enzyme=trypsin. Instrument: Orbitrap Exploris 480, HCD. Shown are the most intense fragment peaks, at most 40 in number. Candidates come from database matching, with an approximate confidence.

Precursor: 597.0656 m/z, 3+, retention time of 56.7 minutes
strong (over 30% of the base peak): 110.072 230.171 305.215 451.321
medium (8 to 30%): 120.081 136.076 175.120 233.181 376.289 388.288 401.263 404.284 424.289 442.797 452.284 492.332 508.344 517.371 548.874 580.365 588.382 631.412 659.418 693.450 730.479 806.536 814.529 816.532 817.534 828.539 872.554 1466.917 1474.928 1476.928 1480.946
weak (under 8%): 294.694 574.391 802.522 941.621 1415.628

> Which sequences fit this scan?
(tmtpro)-FK(tmtpro)VLLEK(tmtpro) (confidence 98%)

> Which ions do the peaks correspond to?
451.321 (y1) | 580.365 (y2) | 693.450 (y3) | 806.536 (y4) | 452.284 (b1) | 442.797 (b2 2+) | 492.332 (b3 2+) | 548.874 (b4 2+) | 424.289 (a1) | 120.081 (imm. F) | 305.215 (intact tag)

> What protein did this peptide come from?
Exportin-T (Xpot, Q9CRT8), residues 629 to 635.